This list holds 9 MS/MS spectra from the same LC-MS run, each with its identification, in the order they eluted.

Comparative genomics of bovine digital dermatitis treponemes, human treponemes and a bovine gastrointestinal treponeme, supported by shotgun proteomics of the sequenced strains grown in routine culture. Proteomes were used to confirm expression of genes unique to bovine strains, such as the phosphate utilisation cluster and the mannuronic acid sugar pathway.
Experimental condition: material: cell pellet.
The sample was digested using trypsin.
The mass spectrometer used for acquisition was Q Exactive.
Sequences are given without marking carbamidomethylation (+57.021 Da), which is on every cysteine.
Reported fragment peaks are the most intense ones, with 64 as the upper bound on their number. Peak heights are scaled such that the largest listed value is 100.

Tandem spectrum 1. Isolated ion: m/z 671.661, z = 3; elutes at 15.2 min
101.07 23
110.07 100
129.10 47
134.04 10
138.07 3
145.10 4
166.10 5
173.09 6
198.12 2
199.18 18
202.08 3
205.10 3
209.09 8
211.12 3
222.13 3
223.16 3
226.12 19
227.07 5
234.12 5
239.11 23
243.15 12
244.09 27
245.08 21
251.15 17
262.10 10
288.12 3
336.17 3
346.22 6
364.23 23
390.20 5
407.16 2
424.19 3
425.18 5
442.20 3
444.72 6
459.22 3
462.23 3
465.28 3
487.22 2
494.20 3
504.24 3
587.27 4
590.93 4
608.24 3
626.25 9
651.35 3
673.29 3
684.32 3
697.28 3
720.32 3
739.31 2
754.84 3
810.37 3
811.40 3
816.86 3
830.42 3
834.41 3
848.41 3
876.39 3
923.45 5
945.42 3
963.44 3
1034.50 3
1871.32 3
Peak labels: {"101.07": "imm. Q", "110.07": "imm. H", "134.04": "y1", "145.10": "int. TA-CO", "173.09": "int. TA", "199.18": "a2", "202.08": "int. SN", "211.12": "int. HT-CO", "223.16": "int. LH-CO", "239.11": "int. HT", "243.15": "int. NK", "244.09": "y2-H2O", "245.08": "y2-NH3", "251.15": "int. LH", "262.10": "y2", "288.12": "int. TAD", "346.22": "b3-H2O", "364.23": "b3", "390.20": "y3", "425.18": "int. HTAD", "459.22": "int. NKTD", "462.23": "b9 2+", "465.28": "b4", "487.22": "y4-NH3", "504.24": "y4", "651.35": "b6", "720.32": "y6", "816.86": "y15-NH3 2+", "834.41": "b8-H2O", "848.41": "y7", "1034.50": "b10-NH3"}
Proposed peptide: ILHTADSNAQNKTDNKQD, probability 95%
Explained intensity: 66%; Measured neutral mass: 2011.961 Da; Order taken from the database: I1-H3, A5-D6, S7-A9, Q10-N11, T13-D14

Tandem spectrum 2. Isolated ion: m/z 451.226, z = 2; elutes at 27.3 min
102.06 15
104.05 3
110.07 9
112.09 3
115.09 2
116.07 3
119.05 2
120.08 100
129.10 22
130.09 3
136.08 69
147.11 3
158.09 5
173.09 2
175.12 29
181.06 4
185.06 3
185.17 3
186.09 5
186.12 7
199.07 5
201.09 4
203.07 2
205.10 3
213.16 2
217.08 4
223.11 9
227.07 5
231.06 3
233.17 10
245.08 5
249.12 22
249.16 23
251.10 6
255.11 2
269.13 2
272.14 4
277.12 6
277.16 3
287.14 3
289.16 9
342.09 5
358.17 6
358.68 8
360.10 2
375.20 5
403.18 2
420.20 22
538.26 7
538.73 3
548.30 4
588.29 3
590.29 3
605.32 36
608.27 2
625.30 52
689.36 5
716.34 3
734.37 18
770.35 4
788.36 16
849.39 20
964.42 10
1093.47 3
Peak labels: {"102.06": "imm. E", "112.09": "imm. R-NH3", "136.08": "imm. Y", "158.09": "y1-NH3", "175.12": "y1", "249.16": "a2", "277.16": "b2", "287.14": "y2-NH3", "358.17": "y3-NH3", "375.20": "y3", "538.26": "y4", "608.27": "y5-NH3", "625.30": "y5", "770.35": "y6-H2O", "788.36": "y6"}
Proposed peptide: LYSYAER, probability 99%
Explained intensity: 36%; Measured neutral mass: 900.437 Da; Order taken from the database: A5-E6
Likely interfering peptide: IFEDDEGKMNR, charge 3, m/z 451.88; its peaks: y2 289.16, y3 420.20, y4 548.30, y5 605.32, y6 734.37, y7 849.39, y8 964.42, y9 1093.47

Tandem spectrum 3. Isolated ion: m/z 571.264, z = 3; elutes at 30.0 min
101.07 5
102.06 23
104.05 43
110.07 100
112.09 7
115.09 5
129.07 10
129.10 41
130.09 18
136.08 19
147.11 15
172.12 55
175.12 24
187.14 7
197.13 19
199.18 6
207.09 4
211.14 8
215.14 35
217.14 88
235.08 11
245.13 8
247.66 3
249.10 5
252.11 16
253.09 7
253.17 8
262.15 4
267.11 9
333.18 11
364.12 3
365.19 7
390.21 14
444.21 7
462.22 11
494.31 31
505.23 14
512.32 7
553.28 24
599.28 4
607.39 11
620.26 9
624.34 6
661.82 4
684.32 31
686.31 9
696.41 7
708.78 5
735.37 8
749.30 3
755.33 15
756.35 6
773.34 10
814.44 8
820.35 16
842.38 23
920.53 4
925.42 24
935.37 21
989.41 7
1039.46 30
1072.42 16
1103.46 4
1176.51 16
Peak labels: {"101.07": "imm. Q", "104.05": "imm. M", "110.07": "imm. H", "112.09": "imm. R-NH3", "136.08": "imm. Y", "175.12": "y1", "217.14": "a2", "245.13": "b2", "365.19": "int. INH", "390.21": "y3", "553.28": "y4", "684.32": "y5", "842.38": "y7", "925.42": "y8-CH4SO", "989.41": "y8", "1039.46": "y9-CH4SO", "1103.46": "y9"}
Proposed peptide: MIINHNM[+15.9949]SAMYSQR, probability 99%
Explained intensity: 44%; Measured neutral mass: 1710.770 Da; Order taken from the database: M1-I2, I3-H5, S8-A9, S12-Q13
Likely interfering peptide: EIIRLPSESSHEGEK, charge 3, m/z 570.96; its peaks: y1 147.11, y3 333.18, y4 462.22, b4 512.32, y5 599.28, y6 686.31, y7 773.34

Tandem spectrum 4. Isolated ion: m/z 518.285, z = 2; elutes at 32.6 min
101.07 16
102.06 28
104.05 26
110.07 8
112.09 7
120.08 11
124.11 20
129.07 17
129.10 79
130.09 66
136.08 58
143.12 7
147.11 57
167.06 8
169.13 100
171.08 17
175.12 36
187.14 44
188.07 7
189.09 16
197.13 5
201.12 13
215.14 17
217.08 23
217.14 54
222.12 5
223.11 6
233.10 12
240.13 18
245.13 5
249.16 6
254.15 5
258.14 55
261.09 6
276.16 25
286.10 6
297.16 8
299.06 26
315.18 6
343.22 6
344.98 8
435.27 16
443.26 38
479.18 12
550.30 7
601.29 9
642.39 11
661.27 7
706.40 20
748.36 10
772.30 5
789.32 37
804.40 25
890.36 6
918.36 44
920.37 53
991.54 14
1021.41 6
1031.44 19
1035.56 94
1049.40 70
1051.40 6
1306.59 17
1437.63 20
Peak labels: {"112.09": "imm. R-NH3", "120.08": "imm. F", "175.12": "y1", "187.14": "a2", "197.13": "b2-H2O", "215.14": "b2", "435.27": "y3", "550.30": "y4", "601.29": "b5", "706.40": "y5", "748.36": "b6", "804.40": "y6-NH3", "1035.56": "precursor"}
Proposed peptide: TLDRDFIR, probability 90%
Explained intensity: 20%; Measured neutral mass: 1034.555 Da; Order taken from the database: T1-L2

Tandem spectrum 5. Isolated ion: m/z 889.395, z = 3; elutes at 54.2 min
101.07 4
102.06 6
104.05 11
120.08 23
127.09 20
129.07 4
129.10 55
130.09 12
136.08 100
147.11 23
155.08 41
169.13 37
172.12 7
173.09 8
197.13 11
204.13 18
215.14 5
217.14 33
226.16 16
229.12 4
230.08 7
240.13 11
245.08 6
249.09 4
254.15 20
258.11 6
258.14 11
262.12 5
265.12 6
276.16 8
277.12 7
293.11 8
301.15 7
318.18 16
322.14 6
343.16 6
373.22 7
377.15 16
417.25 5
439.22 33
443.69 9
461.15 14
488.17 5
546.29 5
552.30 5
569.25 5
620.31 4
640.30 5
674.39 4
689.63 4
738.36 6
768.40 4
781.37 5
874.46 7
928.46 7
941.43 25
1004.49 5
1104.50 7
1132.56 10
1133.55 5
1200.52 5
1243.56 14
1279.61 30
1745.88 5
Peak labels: {"101.07": "imm. Q", "102.06": "imm. E", "104.05": "imm. M", "120.08": "imm. F", "129.10": "y1-H2O", "130.09": "y1-NH3", "136.08": "imm. Y", "147.11": "y1", "258.11": "int. AAD", "258.14": "y2-H2O", "276.16": "y2", "322.14": "int. YTG", "343.16": "int. NDI", "377.15": "int. FND", "439.22": "y3", "552.30": "y4", "620.31": "b5", "781.37": "y6", "928.46": "y7", "941.43": "b8", "1104.50": "b9", "1243.56": "y10"}
Proposed peptide: KYEQAYTGYM[+15.9949]TAADEFNDIYEK, probability 90%
Explained intensity: 47%; Measured neutral mass: 2665.163 Da; Order taken from the database: K1-A5, Y6-G8, M10-A12, A13-E15, N17-D18
Likely interfering peptide: MLGPVFEEAEKEVNGK, charge 2, m/z 888.95; its peaks: y2 204.13, y3 318.18, y4 417.25, y5 546.29, y6 674.39, y8 874.46, y11 1279.61

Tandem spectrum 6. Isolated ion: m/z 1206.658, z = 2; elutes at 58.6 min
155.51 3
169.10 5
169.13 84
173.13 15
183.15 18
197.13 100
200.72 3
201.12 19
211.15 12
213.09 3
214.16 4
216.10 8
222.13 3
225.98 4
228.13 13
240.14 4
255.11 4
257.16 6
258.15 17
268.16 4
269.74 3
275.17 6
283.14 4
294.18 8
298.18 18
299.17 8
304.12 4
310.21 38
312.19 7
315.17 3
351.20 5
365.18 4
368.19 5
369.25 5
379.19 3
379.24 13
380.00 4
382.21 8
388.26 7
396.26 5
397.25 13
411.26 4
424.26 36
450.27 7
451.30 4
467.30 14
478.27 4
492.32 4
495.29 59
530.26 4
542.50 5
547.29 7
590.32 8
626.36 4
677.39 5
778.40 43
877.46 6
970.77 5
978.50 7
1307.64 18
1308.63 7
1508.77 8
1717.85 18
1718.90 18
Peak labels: {"173.13": "a2", "201.12": "b2", "257.16": "y2-H2O", "258.15": "y2-NH3", "275.17": "y2", "283.14": "int. NAP", "294.18": "int. PIT-H2O", "298.18": "b3", "299.17": "int. LNA", "310.21": "int. IPV", "312.19": "int. PIT", "315.17": "int. TVN", "369.25": "a4", "379.24": "b4-H2O", "388.26": "y3", "397.25": "b4", "424.26": "int. PVLN", "492.32": "b5-H2O", "495.29": "int. PVLNA", "590.32": "y5", "677.39": "b7-H2O", "778.40": "y7", "877.46": "y8", "978.50": "y9", "1307.64": "y12"}
Proposed peptide: SIPVLNAPITVNTNTVSTSDIQK, probability 90%
Explained intensity: 47%; Measured neutral mass: 2411.301 Da; Order taken from the database: S1-I2, L5-V11, N12-N14, S17-T18, S19-D20, Q22-K23

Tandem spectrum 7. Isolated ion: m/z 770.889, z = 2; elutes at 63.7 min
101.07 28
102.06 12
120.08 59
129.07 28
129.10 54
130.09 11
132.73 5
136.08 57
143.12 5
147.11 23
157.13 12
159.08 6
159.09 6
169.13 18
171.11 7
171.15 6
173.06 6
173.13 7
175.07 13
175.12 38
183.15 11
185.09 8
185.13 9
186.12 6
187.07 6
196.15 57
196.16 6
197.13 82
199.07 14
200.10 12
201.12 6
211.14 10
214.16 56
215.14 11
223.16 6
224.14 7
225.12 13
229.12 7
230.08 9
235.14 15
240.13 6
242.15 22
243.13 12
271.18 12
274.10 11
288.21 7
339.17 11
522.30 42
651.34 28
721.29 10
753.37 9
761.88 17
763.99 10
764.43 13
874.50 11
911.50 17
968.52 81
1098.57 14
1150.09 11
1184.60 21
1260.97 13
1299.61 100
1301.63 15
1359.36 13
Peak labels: {"101.07": "a1", "102.06": "imm. E", "120.08": "imm. F", "136.08": "imm. Y", "157.13": "int. AI-CO", "159.08": "int. EG-CO", "175.12": "y1", "185.13": "int. AI", "187.07": "int. EG", "201.12": "int. ID-CO", "214.16": "a2", "215.14": "int. LE-CO", "224.14": "b2-H2O", "225.12": "b2-NH3", "229.12": "int. ID", "242.15": "b2", "243.13": "int. LE", "271.18": "y2-NH3", "274.10": "int. SEG", "288.21": "y2", "339.17": "b3-H2O", "522.30": "y4", "651.34": "y5", "761.88": "precursor-H2O 2+", "764.43": "y6", "911.50": "y7", "968.52": "y8", "1184.60": "y10", "1299.61": "y11"}
Proposed peptide: QIDSEGFLEYAIR, probability 99%
Explained intensity: 57%; Measured neutral mass: 1539.763 Da; Order taken from the database: Q1-I2, S4-E5, Y10-A11

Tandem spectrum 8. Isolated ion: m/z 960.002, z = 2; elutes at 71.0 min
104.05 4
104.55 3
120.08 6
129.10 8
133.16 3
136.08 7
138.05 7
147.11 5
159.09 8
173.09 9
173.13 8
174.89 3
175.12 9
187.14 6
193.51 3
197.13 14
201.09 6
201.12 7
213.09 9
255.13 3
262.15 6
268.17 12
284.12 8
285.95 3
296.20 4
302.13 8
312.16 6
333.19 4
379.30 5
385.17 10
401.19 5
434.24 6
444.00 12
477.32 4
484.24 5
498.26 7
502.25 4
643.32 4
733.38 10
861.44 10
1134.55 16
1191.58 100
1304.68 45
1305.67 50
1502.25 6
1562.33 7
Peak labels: {"173.09": "int. TA", "173.13": "int. TV-CO", "175.12": "y1", "187.14": "a2", "197.13": "b2-H2O", "201.09": "int. AE", "201.12": "int. TV", "262.15": "y2", "268.17": "b3-H2O", "284.12": "int. TAE-H2O", "302.13": "int. TAE", "333.19": "y3", "434.24": "y4", "498.26": "b5-H2O", "733.38": "y7", "861.44": "y8", "1134.55": "y10", "1191.58": "y11", "1304.68": "y12", "1305.67": "y12 isotope"}
Proposed peptide: LTAETVLGCLQAVETASR, probability 99%
Explained intensity: 70%; Measured neutral mass: 1917.989 Da; Order taken from the database: L1-V6, C9-L10, A12-E14

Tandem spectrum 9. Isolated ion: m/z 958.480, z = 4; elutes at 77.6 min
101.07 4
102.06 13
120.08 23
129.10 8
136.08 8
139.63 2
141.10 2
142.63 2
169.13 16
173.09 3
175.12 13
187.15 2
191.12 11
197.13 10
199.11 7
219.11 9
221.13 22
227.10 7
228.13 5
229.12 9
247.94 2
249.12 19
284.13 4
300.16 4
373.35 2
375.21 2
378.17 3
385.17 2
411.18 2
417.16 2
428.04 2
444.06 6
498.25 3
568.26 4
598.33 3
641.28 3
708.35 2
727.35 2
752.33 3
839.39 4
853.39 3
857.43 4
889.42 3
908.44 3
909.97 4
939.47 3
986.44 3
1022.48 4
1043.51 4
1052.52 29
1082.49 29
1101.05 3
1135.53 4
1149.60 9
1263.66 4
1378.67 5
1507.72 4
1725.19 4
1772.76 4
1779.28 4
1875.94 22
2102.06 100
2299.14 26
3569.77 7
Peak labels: {"102.06": "imm. E", "120.08": "imm. F", "169.13": "int. VP-CO", "175.12": "y1", "197.13": "int. VP", "199.11": "int. PT", "221.13": "a2", "227.10": "int. EP", "229.12": "int. EV", "249.12": "b2", "284.13": "int. PEG", "300.16": "int. VEA", "378.17": "b3", "385.17": "int. EGPT", "908.44": "y7", "909.97": "y15 2+", "1022.48": "y8", "1101.05": "y19 2+", "1135.53": "b10", "1149.60": "y20 2+", "1263.66": "y10", "1378.67": "y11", "1507.72": "y12", "1875.94": "y16", "2102.06": "y18"}
Proposed peptide: TFEPETTTEVVEAVPVPEGPTLEDLKNEAEEFKR, probability 90%
Explained intensity: 58%; Measured neutral mass: 3829.891 Da; Order taken from the database: T1-F2, P4-V10, V11-V14, P17-E18, P20-L22, L25-K26, E28-K33